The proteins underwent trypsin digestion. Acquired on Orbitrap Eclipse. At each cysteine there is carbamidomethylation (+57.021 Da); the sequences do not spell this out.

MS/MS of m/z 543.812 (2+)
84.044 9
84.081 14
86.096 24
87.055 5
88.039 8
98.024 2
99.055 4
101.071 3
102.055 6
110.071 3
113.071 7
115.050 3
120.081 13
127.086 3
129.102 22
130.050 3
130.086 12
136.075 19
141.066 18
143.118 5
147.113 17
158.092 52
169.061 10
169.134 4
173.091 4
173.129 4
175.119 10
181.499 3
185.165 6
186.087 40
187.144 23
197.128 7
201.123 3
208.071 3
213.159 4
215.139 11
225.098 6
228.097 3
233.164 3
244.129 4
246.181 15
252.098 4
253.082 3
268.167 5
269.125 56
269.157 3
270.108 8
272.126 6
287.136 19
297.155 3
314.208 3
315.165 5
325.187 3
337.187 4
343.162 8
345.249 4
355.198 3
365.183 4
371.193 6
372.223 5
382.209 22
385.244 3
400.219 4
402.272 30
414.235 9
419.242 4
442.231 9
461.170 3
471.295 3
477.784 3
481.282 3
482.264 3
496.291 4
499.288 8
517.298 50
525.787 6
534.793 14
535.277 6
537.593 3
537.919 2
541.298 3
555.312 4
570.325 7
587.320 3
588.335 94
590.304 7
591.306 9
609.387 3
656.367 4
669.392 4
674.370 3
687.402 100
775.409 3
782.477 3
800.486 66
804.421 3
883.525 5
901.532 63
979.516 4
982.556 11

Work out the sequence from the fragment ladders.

The 2+ precursor at m/z 543.812 corresponds to a neutral mass of 1085.609 Da.

y series, read from the C-terminus, beginning at water plus a proton (19.018):
y1 147.113: +128.095 = K
y2 246.181: +99.068 = V
y3 345.249: +99.068 = V
y4 402.272: +57.023 = G
y5 517.298: +115.026 = perhaps D
y6 588.335: +71.037 = A
y7 687.402: +99.067 = V
y8 800.486: +113.084 = L/I
y9 901.532: +101.046 = T
MH+ exceeds the last y ion by 185.08, corresponding to a gap (could be A + N, or G + Q, in either order)

b ladder from the N-terminus, baseline proton = 1.007:
b2 186.087: +185.080 = a gap (could be A + N, or G + Q, in either order)
b3 287.136: +101.049 = T
b4 400.219: +113.083 = L/I
b5 499.288: +99.069 = V
b6 570.325: +71.037 = A

That gives <185.080>TLVA<115.026>GVVK; these steps do not settle the rest. L = Leu or Ile.

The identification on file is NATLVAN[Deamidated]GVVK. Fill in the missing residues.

NA accounts for the 185.080 gap (calc. 185.080).
N[Deamidated] accounts for the 115.026 gap (calc. 115.027).
Whole peptide: calculated 1085.608 Da, measured 1085.609.

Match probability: 0.99
Annotation: {"84.081": "Imm-K-NH3", "86.096": "Imm-L/I", "87.055": "a(1)", "129.102": "y(1)-H2O", "130.086": "y(1)-NH3", "147.113": "y(1)", "158.092": "a(2)", "169.061": "b(2)-NH3", "173.091": "AT internal", "185.165": "LV-CO internal", "186.087": "b(2)", "187.144": "TL-CO internal", "197.128": "TL-H2O internal", "213.159": "LV internal", "215.139": "TL internal", "246.181": "y(2)", "269.125": "b(3)-H2O", "270.108": "b(3)-NH3", "272.126": "N[Deamidated]GV internal", "287.136": "b(3)", "314.208": "TLV internal", "343.162": "VAN[Deamidated]G internal", "345.249": "y(3)", "371.193": "N[Deamidated]GVV internal", "372.223": "a(4)", "382.209": "b(4)-H2O", "385.244": "y(4)-NH3", "400.219": "b(4)", "402.272": "y(4)", "471.295": "a(5)", "477.784": "y(10)-H2O(2+)", "481.282": "b(5)-H2O", "482.264": "b(5)-NH3", "499.288": "b(5)", "517.298": "y(5)", "570.325": "b(6)", "588.335": "y(6)", "687.402": "y(7)", "800.486": "y(8)", "883.525": "y(9)-H2O", "901.532": "y(9)"}